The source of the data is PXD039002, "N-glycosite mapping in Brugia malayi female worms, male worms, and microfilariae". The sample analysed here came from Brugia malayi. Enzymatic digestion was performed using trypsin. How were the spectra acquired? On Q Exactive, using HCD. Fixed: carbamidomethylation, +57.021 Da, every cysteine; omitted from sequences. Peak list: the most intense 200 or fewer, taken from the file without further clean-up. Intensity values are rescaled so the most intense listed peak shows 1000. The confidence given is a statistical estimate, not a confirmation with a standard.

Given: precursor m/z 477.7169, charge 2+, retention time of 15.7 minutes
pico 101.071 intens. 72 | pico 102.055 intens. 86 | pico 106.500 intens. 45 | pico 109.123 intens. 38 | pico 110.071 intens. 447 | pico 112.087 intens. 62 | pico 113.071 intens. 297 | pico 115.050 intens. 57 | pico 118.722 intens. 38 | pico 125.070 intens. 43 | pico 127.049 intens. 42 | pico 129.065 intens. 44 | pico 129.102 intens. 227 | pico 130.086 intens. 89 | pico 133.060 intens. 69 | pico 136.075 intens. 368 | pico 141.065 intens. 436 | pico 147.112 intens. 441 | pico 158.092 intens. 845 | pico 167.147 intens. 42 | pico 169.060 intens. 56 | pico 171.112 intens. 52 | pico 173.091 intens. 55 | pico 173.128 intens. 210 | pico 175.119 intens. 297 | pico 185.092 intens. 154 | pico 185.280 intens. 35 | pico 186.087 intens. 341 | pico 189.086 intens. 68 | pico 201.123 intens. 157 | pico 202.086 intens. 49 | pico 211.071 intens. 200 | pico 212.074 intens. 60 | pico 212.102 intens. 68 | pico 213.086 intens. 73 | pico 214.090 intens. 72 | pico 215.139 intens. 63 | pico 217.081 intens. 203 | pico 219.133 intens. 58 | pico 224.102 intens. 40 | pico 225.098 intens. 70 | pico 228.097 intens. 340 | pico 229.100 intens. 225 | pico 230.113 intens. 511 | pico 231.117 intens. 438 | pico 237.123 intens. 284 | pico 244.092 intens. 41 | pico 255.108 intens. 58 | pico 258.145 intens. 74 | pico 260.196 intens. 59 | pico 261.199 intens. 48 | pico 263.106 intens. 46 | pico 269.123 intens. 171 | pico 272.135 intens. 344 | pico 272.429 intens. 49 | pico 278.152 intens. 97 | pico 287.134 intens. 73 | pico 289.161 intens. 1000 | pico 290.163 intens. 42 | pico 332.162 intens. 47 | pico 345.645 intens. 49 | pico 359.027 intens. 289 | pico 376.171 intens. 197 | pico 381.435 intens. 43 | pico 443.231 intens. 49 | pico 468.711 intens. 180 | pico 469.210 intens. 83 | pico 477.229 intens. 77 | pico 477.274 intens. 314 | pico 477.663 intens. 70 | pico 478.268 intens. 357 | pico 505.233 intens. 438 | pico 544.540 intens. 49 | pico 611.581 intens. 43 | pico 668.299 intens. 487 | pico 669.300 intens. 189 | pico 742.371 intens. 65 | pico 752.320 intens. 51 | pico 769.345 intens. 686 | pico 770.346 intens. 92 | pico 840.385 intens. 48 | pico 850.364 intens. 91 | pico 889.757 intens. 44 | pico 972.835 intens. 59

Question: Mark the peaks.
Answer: 112.087: imm. R-NH3 | 136.075: imm. Y | 158.092: a2+ | 169.060: b2-NH3+ | 173.091: int AT | 175.119: y1+ | 186.087: b2+ | 189.086: int TD-CO | 217.081: int TD | 269.123: b3-H2O+ | 272.135: y2-NH3+ | 287.134: b3+ | 289.161: y2+ | 290.163: y2+ 13C | 376.171: y6-H2O++ | 468.711: precursor-H2O++ | 469.210: precursor-H2O++ 13C | 505.233: y4+ | 668.299: y5+ | 669.300: y5+ 13C | 752.320: y6-NH3+ | 769.345: y6+ | 770.346: y6+ 13C | 840.385: y7+

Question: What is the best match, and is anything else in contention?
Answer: NATYTDNR - 99%

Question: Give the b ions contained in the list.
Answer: b2 and b3.

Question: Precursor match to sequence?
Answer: Calc. m/z 477.7174, error -1.1 ppm.

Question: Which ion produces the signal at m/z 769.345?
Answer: Assignment for m/z 769.345: y6+, i.e. the last 6 residues (TYTDNR), charge 1+.